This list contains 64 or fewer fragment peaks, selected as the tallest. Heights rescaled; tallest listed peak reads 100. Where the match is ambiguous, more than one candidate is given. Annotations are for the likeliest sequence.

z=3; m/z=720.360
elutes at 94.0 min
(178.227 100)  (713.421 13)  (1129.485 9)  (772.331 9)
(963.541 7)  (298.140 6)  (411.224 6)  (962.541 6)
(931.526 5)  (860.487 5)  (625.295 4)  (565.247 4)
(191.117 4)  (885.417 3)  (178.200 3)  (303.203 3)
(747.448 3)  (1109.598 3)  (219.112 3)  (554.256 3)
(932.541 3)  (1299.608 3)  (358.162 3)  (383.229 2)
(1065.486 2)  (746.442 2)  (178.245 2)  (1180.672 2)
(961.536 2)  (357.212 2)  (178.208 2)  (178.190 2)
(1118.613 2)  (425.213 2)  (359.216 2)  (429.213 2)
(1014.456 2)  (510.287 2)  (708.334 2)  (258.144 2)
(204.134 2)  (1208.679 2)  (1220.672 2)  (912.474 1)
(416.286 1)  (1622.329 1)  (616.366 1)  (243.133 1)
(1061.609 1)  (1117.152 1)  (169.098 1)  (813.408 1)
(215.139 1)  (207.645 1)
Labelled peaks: 204.134 y2 +GK | 303.203 y3 +V | 416.286 y4 +I | 616.366 y6 +AE | 713.421 y7 +P | 357.212 y7 2+ | 860.487 y8 +F | 931.526 y9 +A | 425.213 b4 | 554.256 b5 +E | 625.295 b6 +A | 772.331 b7 +M(+15.99) | 885.417 b8 +L | 1014.456 b9 +E | 1129.485 b10 +D | 565.247 b10 2+ | 708.334 b7-CH4SO | 1065.486 b10-CH4SO | 298.140 PAE internal | 358.162 LED internal | 411.224 PAEI internal
First choice: TSVHEAM(+15.99)LEDVAFPAEIVGK
Confidence: very high
Modified residues: oxidation on M7
Elemental formula: C95H151N23O32S
Theoretical neutral mass: 2158.0616 Da
Matched intensity: 34%
Bond coverage: 14 of 19
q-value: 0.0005
Termini: one end was not made by the enzyme
Residues the ladder does not order: T1-H4, A15-E16, G19-K20

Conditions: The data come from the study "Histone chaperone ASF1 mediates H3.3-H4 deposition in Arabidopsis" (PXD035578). The sample was prepared from Arabidopsis thaliana. Recorded for this sample: strain: Col-0; method: IP-MS, 140 min gradient, Orbitrap. Enzyme used for proteolysis: trypsin. Fragmentation method: HCD.